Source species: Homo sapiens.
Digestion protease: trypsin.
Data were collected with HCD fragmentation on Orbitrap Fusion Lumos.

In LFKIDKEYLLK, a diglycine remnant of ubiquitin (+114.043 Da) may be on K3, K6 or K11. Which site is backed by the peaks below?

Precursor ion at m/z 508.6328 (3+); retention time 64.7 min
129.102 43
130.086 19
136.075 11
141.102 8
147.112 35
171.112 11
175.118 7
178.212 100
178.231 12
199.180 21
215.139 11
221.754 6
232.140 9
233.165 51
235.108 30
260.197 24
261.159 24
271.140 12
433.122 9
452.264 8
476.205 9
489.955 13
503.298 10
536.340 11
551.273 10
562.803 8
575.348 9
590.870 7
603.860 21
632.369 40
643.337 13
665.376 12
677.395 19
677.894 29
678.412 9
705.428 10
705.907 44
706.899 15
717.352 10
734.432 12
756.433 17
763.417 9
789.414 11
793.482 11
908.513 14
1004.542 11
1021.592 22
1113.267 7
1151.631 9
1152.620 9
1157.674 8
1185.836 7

ion(s): y(6) at 793.482, y(7) at 908.513 and y(8) at 1021.592 | fits: K3 | does not fit: K6. Putting the modification on K3 matches y(1) at 147.112, y(2) at 260.197 and y(8) at 1021.592; putting it on K11 does not. The modification is on K3: LFK(gg)IDKEYLLK.

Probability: 99%
Ions assigned: {"147.112": "y(1)", "260.197": "y(2)", "536.340": "y(4)", "665.376": "y(5)", "793.482": "y(6)", "908.513": "y(7)", "1021.592": "y(8)", "632.369": "y(9)++", "705.907": "y(10)++", "261.159": "b(2)", "503.298": "b(3)", "129.102": "y(1)-H2O", "130.086": "y(1)-NH3", "233.165": "a(2)", "136.075": "immonium Y"}